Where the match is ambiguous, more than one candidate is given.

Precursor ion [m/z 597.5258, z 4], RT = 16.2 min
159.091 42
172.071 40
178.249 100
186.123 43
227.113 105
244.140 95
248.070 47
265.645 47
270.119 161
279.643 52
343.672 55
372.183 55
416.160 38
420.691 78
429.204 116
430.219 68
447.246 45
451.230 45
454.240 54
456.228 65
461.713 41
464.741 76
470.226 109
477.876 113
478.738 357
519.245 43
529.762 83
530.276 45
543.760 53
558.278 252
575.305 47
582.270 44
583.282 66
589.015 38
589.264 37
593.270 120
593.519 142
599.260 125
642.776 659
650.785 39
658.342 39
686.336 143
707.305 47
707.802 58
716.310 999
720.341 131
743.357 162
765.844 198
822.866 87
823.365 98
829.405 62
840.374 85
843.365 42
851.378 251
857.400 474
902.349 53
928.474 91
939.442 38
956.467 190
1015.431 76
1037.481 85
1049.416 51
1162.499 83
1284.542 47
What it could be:
- SRWQQGNVFSC[Carbamidomethyl]SVMHEALHN | 99%
Mods: carbamidomethylation on C11 | Molecular formula: C101H151N33O31S2 | Bond coverage: 15 of 19 | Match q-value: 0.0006 | Stretches of unproven order: S1-R2, S12-V13, A17-L18, H19-N20
Peak assignments: y2 at 270.119, y4 at 454.240, y5 at 583.282, y6 at 720.341, y7 at 851.378, y9 at 1037.481, y9 2+ at 519.245, y10 2+ at 599.260, y11 at 1284.542, y11 2+ at 642.776, y12 2+ at 716.310, y12 3+ at 477.876, y13 2+ at 765.844, y14 2+ at 822.866, b2 at 244.140, b3 at 430.219, b4 at 558.278, b4 2+ at 279.643, b5 at 686.336, b5 2+ at 343.672, b6 at 743.357, b6 2+ at 372.183, b7 at 857.400, b7 2+ at 429.204, b8 at 956.467, b8 2+ at 478.738, y12-H2O 2+ at 707.305, y12-NH3 2+ at 707.802, b2-NH3 at 227.113, b7-NH3 at 840.374, b7-NH3 2+ at 420.691, b8-NH3 at 939.442, b8-NH3 2+ at 470.226, b9-NH3 2+ at 543.760, a5 at 658.342, a7 at 829.405, a8 at 928.474, parent-NH3 4+ at 593.270, internal GN at 172.071, internal SC[Carbamidomethyl] at 248.070, internal HEAL at 451.230, imm W at 159.091, parent-NH3 4+ isotope at 593.519, y14 2+ isotope at 823.365

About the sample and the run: Sampled organism(s): Homo sapiens. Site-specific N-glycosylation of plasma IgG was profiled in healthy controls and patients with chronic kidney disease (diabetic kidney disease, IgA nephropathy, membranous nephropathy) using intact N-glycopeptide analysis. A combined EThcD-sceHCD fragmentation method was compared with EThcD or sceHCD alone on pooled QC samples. Sample conditions: material: blood plasma IgG; clinical group: healthy control. Protease used: trypsin. Spectra were acquired by HCD fragmentation; the instrument was Orbitrap Fusion Lumos.